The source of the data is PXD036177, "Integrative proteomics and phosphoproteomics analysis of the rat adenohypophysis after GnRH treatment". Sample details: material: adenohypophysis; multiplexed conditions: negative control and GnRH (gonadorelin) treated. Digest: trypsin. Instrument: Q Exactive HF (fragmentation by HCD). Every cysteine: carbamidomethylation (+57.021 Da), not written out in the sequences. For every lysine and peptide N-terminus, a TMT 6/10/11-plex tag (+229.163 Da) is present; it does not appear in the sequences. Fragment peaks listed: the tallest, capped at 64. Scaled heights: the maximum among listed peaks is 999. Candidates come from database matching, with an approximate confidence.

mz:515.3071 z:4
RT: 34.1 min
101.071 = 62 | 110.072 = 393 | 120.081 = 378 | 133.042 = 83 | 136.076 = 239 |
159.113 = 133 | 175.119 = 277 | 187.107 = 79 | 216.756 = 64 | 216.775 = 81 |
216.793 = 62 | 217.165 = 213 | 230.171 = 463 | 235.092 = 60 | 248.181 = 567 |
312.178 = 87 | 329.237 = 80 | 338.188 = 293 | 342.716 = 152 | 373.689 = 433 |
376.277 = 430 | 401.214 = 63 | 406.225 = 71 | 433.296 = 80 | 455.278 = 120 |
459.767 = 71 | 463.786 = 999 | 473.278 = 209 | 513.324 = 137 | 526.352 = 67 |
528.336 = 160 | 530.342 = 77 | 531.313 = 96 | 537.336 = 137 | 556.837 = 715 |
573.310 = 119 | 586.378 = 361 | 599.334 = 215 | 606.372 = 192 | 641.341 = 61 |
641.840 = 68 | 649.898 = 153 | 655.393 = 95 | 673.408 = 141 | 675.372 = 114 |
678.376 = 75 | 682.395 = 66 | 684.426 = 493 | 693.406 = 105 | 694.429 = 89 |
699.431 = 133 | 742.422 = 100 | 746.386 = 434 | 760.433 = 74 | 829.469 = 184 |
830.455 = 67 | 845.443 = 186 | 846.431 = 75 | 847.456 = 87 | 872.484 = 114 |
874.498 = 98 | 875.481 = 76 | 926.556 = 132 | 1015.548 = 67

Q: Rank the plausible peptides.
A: VGSLSSSVSVPAKPER (confidence 99%)

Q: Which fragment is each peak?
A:
175.119	y(1)
230.171	whole tag
329.237	b(1)
401.214	y(3)
455.278	b(3)-H2O
463.786	y(6)++
513.324	y(7)++
556.837	y(8)++
586.378	b(4)
606.372	y(9)++
649.898	y(10)++
655.393	b(5)-H2O
673.408	b(5)
693.406	y(11)++
742.422	b(6)-H2O
760.433	b(6)
829.469	b(7)-H2O
847.456	b(7)
926.556	y(6)
1015.548	b(9)-H2O

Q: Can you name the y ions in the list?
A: y1, y3, y6, y7, y8, y9, y10 and y11.